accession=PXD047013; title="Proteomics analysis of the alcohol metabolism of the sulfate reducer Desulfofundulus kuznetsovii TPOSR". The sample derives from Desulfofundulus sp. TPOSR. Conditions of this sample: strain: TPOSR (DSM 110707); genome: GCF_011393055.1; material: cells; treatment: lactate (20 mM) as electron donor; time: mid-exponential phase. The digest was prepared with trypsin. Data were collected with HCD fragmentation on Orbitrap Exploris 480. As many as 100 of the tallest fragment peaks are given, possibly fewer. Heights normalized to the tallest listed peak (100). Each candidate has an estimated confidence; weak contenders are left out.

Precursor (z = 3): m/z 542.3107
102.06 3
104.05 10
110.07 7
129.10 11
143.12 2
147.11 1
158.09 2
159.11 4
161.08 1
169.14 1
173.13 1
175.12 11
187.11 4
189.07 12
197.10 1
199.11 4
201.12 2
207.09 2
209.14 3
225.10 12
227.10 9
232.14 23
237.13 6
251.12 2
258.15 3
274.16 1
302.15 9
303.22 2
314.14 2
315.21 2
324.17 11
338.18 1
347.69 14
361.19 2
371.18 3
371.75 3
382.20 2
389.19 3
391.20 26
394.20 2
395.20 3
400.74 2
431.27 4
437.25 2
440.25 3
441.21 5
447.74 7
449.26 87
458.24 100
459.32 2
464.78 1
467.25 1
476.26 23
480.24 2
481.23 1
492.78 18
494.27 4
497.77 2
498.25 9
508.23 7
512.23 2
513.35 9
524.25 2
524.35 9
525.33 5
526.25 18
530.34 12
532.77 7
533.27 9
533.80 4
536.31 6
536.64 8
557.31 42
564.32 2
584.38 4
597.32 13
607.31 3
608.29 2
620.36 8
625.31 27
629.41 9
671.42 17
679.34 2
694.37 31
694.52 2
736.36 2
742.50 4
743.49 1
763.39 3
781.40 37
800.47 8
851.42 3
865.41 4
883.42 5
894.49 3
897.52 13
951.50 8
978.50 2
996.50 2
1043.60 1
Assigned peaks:
102.06,a1
158.09,y1-NH3
175.12,y1
303.22,y2
315.21,y5 2+
371.75,y6 2+
431.27,y3
464.78,y8 2+
530.34,y4
536.31,precursor-H2O 3+
536.64,precursor-NH3 3+
564.32,b6-H2O
620.36,y11 2+
629.41,y5
679.34,b7-H2O
736.36,b8-H2O
742.50,y6
865.41,b9-H2O
883.42,b9
978.50,b10-H2O
996.50,b10
1043.60,y9
Match: EGAKPVDGELVVQKR (highly likely)
PTMs: none
Theoretical neutral mass: 1623.8944 Da
Bond coverage: 9 of 14
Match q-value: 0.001
Protein match: ATP-dependent 6-phosphofructokinase (pfkA, A0A1M6DFJ2)
Protein positions: 240-254
Specificity: one end was not made by the enzyme
Order not fixed by the main ion series: E1-K4, P5-V6, G8-E9